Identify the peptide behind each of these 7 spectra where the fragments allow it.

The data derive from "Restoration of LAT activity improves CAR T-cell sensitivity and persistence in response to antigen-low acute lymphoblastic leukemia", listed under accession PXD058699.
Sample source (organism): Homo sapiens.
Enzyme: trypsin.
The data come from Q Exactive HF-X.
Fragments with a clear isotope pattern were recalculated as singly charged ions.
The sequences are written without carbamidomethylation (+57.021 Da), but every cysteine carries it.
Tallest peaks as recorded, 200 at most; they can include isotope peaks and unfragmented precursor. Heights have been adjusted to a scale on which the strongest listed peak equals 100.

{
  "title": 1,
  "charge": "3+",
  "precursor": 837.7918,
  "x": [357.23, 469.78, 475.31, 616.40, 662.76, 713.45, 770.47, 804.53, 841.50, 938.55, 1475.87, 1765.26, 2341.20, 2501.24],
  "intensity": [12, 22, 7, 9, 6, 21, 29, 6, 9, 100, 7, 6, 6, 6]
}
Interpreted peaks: 616.40 -> y_5, 713.45 -> y_6, 357.23 -> y_6++, 770.47 -> y_7, 841.50 -> y_8, 938.55 -> y_9, 469.78 -> y_9++, 804.53 -> b_8-H3PO4, 1475.87 -> b_14-H3PO4
Plausible peptides:
* S[Phospho]PPK[Label:2H(4)]VPIVIQDDSLPAGPPPQIR[Label:13C(6)] | probable, 90%

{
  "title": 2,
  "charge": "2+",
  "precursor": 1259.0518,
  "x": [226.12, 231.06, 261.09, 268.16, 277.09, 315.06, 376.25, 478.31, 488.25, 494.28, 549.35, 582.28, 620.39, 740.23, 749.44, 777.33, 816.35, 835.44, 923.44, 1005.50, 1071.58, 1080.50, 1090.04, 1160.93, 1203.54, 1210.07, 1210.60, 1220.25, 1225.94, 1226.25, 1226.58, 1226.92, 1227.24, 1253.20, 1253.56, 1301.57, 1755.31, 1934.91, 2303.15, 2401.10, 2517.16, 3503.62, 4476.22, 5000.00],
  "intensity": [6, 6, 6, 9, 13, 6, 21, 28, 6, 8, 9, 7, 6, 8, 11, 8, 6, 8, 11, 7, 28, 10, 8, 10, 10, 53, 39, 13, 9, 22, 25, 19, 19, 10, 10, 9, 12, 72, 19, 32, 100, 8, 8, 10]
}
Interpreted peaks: 478.31 -> y_4, 549.35 -> y_5, 620.39 -> y_6, 749.44 -> y_7, 1071.58 -> y_11, 1934.91 -> y_20, 1080.50 -> y_23-H3PO4++, 582.28 -> b_6-H3PO4, 1210.07 -> precursor-H3PO4++, 226.12 -> int PGA
Plausible peptides:
* VCVGS[Phospho]PPGPGFGSS[Phospho]PPGAEAAPSLR[Label:13C(6)] | likely, 70%
* VCVGS[Phospho]PPGPGFGS[Phospho]SPPGAEAAPSLR[Label:13C(6)] | unlikely, 10%
* VCVGSPPGPGFGS[Phospho]S[Phospho]PPGAEAAPSLR[Label:13C(6)] | unlikely, 5%
The site of the modification is ambiguous.

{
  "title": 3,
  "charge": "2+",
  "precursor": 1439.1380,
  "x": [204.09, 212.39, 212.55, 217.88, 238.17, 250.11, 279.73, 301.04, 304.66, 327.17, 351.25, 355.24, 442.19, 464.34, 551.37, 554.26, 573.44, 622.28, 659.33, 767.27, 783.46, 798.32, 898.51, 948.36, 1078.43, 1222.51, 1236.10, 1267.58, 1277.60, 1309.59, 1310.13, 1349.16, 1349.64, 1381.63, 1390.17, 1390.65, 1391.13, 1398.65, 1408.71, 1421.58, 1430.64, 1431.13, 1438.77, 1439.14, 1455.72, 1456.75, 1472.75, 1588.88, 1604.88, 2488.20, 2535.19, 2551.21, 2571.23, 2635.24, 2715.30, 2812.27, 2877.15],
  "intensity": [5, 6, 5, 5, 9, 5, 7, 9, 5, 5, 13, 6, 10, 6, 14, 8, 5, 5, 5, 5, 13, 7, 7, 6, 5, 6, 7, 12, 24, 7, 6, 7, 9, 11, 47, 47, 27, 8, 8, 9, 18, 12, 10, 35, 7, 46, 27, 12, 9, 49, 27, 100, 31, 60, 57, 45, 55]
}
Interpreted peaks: 238.17 -> y_2, 351.25 -> y_3, 464.34 -> y_4, 551.37 -> y_5, 783.46 -> y_7, 1456.75 -> y_14, 1588.88 -> y_15, 767.27 -> b_7, 2488.20 -> y_23-CH4SO, 2535.19 -> y_23-NH3, 1267.58 -> y_23-H2O++, 2635.24 -> y_24-H2O, 554.26 -> b_6-H3PO4, 798.32 -> b_8-H3PO4, 1390.17 -> precursor-H3PO4++, 1430.64 -> precursor-NH3++, 1439.14 -> precursor++, 327.17 -> int PTQ, 442.19 -> int PTQD
Plausible peptides:
* S[Phospho]GTPTQDEMM[Oxidation]DK[Label:2H(4)]PTSSSVDTMSLLSK[Label:2H(4)] | possible, 40%
* S[Phospho]GTPTQDEM[Oxidation]MDK[Label:2H(4)]PTSSSVDTMSLLSK[Label:2H(4)] | unlikely, 30%
* SGT[Phospho]PTQDEM[Oxidation]MDK[Label:2H(4)]PTSSSVDTMSLLSK[Label:2H(4)] | unlikely, 10%
The site of the modification is ambiguous.

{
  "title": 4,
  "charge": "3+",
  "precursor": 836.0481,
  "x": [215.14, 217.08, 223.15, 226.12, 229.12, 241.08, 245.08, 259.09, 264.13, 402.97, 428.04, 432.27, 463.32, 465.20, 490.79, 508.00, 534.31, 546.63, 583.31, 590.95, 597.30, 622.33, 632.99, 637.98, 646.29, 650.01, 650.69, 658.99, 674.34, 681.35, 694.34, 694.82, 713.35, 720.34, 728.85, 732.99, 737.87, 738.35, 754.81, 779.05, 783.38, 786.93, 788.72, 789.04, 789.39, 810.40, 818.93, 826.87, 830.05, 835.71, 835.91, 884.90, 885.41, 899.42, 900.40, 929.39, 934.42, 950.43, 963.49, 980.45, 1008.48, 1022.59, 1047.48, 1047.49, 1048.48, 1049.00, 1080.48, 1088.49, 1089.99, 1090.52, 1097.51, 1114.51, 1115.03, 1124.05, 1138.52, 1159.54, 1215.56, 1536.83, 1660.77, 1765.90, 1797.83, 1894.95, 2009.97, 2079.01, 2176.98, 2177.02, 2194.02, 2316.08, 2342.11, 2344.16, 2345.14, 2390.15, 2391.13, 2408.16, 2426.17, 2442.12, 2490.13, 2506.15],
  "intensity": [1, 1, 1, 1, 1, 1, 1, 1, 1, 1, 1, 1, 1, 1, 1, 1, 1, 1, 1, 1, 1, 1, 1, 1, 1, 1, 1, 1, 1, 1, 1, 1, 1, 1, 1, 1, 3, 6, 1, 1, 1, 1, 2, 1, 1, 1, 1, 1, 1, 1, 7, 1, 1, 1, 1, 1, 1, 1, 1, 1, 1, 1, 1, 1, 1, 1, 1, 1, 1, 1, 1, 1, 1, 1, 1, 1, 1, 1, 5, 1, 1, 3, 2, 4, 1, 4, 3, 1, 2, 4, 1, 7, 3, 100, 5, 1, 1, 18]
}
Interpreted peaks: 738.35 -> y_5, 950.43 -> y_7, 1047.48 -> y_8, 1215.56 -> y_10, 737.87 -> y_12++, 818.93 -> y_13++, 1765.90 -> y_14, 1894.95 -> y_15, 2009.97 -> y_16, 2176.98 -> y_17, 215.14 -> b_2, 646.29 -> b_10++, 694.82 -> b_11++, 884.90 -> b_15++, 1089.99 -> b_18++, 720.34 -> y_5-H2O, 786.93 -> y_13-CH4SO++, 2079.01 -> y_17-H3PO4, 1080.48 -> y_17-NH3++, 2194.02 -> y_18-H3PO4, 1097.51 -> y_18-H3PO4++, 934.42 -> b_8-H3PO4, 597.30 -> b_10-H3PO4++, 681.35 -> b_12-H3PO4++, 1114.51 -> b_19-H3PO4++, 830.05 -> precursor-H2O+++, 2506.15 -> precursor, 885.41 -> b_15++ isotope, 1048.48 -> y_8 isotope
Plausible peptides:
* TLDS[Phospho]DEER[Label:13C(6)]PR[Label:13C(6)]PAPPDWSHM[Oxidation]R[Label:13C(6)] | probable, 85%
* T[Phospho]LDSDEER[Label:13C(6)]PR[Label:13C(6)]PAPPDWSHM[Oxidation]R[Label:13C(6)] | unlikely, 5%
The site of the modification is ambiguous.

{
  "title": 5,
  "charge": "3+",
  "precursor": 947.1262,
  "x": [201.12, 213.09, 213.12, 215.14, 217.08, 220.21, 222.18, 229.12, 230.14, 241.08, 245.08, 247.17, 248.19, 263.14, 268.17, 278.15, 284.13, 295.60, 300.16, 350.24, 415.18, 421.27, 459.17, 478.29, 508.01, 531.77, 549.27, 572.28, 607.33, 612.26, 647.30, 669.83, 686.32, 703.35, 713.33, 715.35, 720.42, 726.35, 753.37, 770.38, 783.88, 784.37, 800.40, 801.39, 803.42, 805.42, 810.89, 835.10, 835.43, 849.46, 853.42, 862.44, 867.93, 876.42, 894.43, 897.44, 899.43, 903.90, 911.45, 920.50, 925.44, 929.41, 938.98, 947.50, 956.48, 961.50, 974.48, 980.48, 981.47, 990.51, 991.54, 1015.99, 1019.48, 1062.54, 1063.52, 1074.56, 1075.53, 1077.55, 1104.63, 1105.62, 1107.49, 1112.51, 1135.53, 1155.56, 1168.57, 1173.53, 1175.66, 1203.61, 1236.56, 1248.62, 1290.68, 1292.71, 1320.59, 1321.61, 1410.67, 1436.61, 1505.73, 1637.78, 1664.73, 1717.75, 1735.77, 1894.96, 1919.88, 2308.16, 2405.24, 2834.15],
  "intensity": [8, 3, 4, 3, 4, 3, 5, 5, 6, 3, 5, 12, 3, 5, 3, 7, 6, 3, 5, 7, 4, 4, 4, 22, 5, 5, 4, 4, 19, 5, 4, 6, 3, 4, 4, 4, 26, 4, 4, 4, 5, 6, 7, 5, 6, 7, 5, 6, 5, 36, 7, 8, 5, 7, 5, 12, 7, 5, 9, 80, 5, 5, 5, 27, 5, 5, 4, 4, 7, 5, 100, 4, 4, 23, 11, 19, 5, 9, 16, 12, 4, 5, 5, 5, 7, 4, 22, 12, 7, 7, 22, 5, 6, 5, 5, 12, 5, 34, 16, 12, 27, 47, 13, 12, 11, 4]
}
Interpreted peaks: 222.18 -> y_2, 350.24 -> y_4, 421.27 -> y_5, 478.29 -> y_6, 607.33 -> y_7, 720.42 -> y_8, 849.46 -> y_9, 920.50 -> y_10, 991.54 -> y_11, 1104.63 -> y_12, 1175.66 -> y_13, 1290.68 -> y_14, 247.17 -> b_2, 1436.61 -> b_12, 1664.73 -> b_14, 1735.77 -> b_15, 1919.88 -> b_17, 230.14 -> b_2-NH3, 647.30 -> b_6-H3PO4, 669.83 -> b_12-H3PO4++, 726.35 -> b_13-H3PO4++, 783.88 -> b_14-H3PO4++, 1637.78 -> b_15-H3PO4, 1717.75 -> b_15-H2O, 911.45 -> b_17-H3PO4++, 1236.56 -> b_23-H2O++, 201.12 -> int DI-CO, 217.08 -> int ED-CO, 229.12 -> int DI, 245.08 -> int ED, 300.16 -> int LDA, 415.18 -> int DLDA
Plausible peptides:
* NK[Label:2H(4)]S[Phospho]EDSTK[Label:2H(4)]DDIDLDALAAEIEGAGAAK[Label:2H(4)] | possible, 50%
* NK[Label:2H(4)]SEDS[Phospho]TK[Label:2H(4)]DDIDLDALAAEIEGAGAAK[Label:2H(4)] | unlikely, 30%
* NK[Label:2H(4)]SEDST[Phospho]K[Label:2H(4)]DDIDLDALAAEIEGAGAAK[Label:2H(4)] | unlikely, 15%
The site of the modification is ambiguous.

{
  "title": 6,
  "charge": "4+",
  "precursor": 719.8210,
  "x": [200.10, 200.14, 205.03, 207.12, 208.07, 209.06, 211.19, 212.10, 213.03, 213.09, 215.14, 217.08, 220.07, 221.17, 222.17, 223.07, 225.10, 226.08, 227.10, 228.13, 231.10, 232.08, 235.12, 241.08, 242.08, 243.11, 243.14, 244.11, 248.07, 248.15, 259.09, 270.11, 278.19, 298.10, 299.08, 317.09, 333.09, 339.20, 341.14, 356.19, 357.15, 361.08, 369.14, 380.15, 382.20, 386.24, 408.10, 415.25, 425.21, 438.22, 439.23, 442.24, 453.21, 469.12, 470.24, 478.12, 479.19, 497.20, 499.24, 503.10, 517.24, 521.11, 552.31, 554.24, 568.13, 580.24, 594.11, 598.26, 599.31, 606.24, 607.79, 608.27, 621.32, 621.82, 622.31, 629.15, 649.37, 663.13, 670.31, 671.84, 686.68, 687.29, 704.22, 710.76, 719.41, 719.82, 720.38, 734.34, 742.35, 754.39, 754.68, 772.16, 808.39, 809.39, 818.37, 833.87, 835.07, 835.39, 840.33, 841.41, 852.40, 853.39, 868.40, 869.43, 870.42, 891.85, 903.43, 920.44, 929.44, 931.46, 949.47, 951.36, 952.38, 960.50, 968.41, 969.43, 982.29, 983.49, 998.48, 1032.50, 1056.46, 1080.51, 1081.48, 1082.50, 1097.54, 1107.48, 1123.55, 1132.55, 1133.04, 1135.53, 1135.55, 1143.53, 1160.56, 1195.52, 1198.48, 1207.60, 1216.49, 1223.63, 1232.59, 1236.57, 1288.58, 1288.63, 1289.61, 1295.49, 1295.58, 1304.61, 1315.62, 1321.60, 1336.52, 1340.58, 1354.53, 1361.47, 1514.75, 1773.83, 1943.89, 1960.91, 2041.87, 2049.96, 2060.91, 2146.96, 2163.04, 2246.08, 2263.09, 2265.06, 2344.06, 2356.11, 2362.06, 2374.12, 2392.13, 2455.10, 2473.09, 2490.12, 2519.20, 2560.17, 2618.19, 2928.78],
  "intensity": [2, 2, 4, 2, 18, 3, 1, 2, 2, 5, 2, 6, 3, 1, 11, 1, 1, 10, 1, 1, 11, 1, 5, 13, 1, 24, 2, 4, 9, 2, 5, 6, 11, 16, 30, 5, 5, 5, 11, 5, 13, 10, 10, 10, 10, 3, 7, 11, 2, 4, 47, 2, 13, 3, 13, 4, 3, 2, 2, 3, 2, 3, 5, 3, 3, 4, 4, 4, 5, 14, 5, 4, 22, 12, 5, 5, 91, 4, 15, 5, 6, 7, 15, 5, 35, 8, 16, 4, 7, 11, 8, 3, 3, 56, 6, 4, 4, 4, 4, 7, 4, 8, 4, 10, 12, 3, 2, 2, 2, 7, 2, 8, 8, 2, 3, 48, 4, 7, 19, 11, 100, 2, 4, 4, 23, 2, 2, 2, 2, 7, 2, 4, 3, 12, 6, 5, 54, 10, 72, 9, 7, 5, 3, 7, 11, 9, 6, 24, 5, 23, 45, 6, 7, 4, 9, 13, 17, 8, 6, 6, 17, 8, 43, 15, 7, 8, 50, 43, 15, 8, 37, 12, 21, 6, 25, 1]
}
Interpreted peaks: 415.25 -> y_3, 869.43 -> y_8, 998.48 -> y_9, 1135.53 -> y_10, 1232.59 -> y_11, 2362.06 -> y_20, 2490.12 -> y_21, 2618.19 -> y_23, 259.09 -> b_2, 852.40 -> y_8-NH3, 607.79 -> y_11-H2O++, 1315.62 -> y_12-H3PO4, 2049.96 -> y_18-H3PO4, 2163.04 -> y_19-H3PO4, 2344.06 -> y_20-H2O, 1132.55 -> y_20-H3PO4++, 2392.13 -> y_21-H3PO4, 2473.09 -> y_21-NH3, 1236.57 -> y_21-H2O++, 241.08 -> b_2-H2O, 298.10 -> b_3-H2O, 369.14 -> b_4-H2O, 497.20 -> b_5-H2O, 969.43 -> b_9-H2O, 231.10 -> a_2, 719.82 -> precursor++++, 212.10 -> int GGP, 479.19 -> int PHED, 242.08 -> b_2-H2O isotope, 1133.04 -> y_20-H3PO4++ isotope
Plausible peptides:
* EEGAQTLEEDR[Label:13C(6)]AQT[Phospho]PHEDGGPQPHR[Label:13C(6)] | possible, 55%
* EEGAQT[Phospho]LEEDR[Label:13C(6)]AQTPHEDGGPQPHR[Label:13C(6)] | possible, 40%
The site of the modification is ambiguous.

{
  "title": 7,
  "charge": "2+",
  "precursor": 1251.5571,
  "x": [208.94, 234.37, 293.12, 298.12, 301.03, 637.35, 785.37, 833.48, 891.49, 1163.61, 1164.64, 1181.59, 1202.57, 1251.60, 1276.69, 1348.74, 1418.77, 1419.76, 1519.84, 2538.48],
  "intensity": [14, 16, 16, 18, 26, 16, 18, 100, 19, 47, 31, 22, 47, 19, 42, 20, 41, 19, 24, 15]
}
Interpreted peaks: 637.35 -> y_5, 833.48 -> y_7, 1163.61 -> y_10, 1276.69 -> y_11, 1418.77 -> y_13, 1519.84 -> y_14, 298.12 -> b_3-H3PO4, 1202.57 -> precursor-H3PO4++
Plausible peptides:
* NNS[Phospho]YTCYTAAICGLPVHATFR[Label:13C(6)] | possible, 50%
* NNSY[Phospho]TCYTAAICGLPVHATFR[Label:13C(6)] | unlikely, 15%
* NNSYT[Phospho]CYTAAICGLPVHATFR[Label:13C(6)] | unlikely, 15%
The site of the modification is ambiguous.